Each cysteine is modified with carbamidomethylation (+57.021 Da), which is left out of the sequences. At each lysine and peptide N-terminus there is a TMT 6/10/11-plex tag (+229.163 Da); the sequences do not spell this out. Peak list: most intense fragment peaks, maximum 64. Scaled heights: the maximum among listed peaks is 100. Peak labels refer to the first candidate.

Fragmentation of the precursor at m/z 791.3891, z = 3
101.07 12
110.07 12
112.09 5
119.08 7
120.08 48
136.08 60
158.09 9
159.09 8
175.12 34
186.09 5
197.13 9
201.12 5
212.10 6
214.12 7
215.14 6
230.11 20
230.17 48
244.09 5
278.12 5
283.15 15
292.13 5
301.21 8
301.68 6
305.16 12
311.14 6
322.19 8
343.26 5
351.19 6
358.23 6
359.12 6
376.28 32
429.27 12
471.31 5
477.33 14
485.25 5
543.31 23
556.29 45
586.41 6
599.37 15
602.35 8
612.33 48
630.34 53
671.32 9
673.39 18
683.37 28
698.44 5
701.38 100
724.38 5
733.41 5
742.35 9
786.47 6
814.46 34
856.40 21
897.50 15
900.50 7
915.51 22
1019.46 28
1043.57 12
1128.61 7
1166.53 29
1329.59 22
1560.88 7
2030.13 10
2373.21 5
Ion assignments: y1 175.12, y2 322.19, y3 485.25, y4 556.29, y5 671.32, y6 742.35, y7 856.40, y8 1019.46, y9 1166.53, y10 1329.59, b1 301.21, b2 358.23, b3 429.27, b4 543.31, b5 630.34, b6 701.38, b7 814.46, b8 915.51, b9 1043.57, y1-NH3 158.09, y2-NH3 305.16, b5-H2O 612.33, b6-H2O 683.37, b8-H2O 897.50, a5 602.35, a6 673.39, a7 786.47, AN internal 186.09, IT-H2O internal 197.13, TQ-H2O internal 212.10, IT internal 215.14, TQ internal 230.11, YN internal 278.12, YF-CO internal 283.15, YF internal 311.14, imm(Q) 101.07, imm(R-NH3) 112.09, imm(F) 120.08, imm(Y) 136.08, cleaved tag 230.17
What it could be:
1. AGANSAITQYFYNADAYFR - high
Formula: C106[13C]4H155N26[15N]O32
Calculated mass: 2371.1436 Da
Protein match: Methylenetetrahydrofolate reductase (metF, Q0KF23)
Organism: Cupriavidus necator
Order not shown by the fragments: none

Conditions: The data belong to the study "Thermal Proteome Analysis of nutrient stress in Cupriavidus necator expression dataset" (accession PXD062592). Organism(s): Cupriavidus necator H16. Conditions of this sample: strain: H16; material: cells. Enzyme used for proteolysis: trypsin. Mass spectrometer: Q Exactive. Fragments with a clear isotope pattern were recalculated as singly charged ions.